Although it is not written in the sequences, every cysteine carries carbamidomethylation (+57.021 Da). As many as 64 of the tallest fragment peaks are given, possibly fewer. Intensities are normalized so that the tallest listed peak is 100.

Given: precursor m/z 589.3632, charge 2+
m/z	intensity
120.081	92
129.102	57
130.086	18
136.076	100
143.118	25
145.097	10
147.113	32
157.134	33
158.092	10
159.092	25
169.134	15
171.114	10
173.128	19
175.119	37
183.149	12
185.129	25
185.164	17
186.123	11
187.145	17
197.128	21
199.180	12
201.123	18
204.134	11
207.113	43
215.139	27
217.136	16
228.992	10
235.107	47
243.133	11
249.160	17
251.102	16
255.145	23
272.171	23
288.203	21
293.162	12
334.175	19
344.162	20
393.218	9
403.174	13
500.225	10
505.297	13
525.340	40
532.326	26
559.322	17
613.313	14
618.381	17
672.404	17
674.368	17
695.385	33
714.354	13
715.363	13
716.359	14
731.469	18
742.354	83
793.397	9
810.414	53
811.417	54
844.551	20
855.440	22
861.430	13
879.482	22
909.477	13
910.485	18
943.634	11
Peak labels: 147.113 y1, 204.134 y2, 505.297 y5, 618.381 y6, 731.469 y7, 844.551 y8, 235.107 b2, 334.175 b3, 129.102 y1-18, 130.086 y1-17, 186.123 y2-18, 207.113 a2, 136.076 imm. Y
Suggested sequence: AYVLLITSIGK
Chance of being right: 99%
Calculated mass: 1176.7118 Da; Share of listed intensity explained: 27%; Bonds covered: 7 of 10; Precursor neutral mass: 1176.712 Da

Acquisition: Sample details: organism: Metallosphaera javensis and Candidatus Micrarchaeota ARM-1; material: whole cells; treatment: co-culture with symbiont ARM-1. Digestion of the proteins employed trypsin. Fragmentation by HCD; spectra measured on Orbitrap Exploris 480.